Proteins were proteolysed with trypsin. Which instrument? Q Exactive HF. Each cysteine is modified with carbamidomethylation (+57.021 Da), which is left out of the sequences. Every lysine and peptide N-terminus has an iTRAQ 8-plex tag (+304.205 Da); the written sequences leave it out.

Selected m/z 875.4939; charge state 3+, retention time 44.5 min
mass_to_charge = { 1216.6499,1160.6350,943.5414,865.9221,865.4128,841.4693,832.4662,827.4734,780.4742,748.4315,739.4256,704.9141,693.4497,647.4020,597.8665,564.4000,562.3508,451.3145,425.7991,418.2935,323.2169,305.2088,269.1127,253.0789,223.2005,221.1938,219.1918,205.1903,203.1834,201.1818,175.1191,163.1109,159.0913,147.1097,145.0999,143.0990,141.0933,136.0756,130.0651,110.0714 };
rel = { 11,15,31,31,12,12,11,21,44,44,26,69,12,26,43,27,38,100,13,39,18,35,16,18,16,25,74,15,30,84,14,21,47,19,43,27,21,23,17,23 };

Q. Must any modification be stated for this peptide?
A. None to report.

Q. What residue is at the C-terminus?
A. Lysine [K].

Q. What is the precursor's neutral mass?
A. 2623.460 Da, from (m/z − 1.00728) × 3.

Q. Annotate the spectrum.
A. 451.3145: y1 | 564.4000: y2 | 693.4497: y3 | 780.4742: y4 | 943.5414: y5 | 1216.6499: y7 | 418.2935: b1 | 425.7991: b2(2+) | 562.3508: b5(2+) | 597.8665: b6(2+) | 647.4020: b7(2+) | 704.9141: b8(2+) | 748.4315: b9(2+) | 841.4693: b10(2+) | 739.4256: b9-H2O(2+) | 832.4662: b10-H2O(2+) | 136.0756: immonium Y | 159.0913: immonium W

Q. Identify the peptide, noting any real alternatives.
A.
* IKGSEAVDSWYSEIK (confidence 0.99)

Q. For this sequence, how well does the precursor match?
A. Theoretical m/z = 875.4948, thus error = -1.0 ppm.

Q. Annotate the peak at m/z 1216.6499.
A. At m/z 1216.6499 the ion is y7, which denotes the last 7 residues (SWYSEIK), charge 1+.

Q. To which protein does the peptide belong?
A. Golgi-associated plant pathogenesis-related protein 1 (C7M84_010544, A0A423T3S5), residues 334 to 348; the same sequence is also encoded elsewhere (other genes: 1).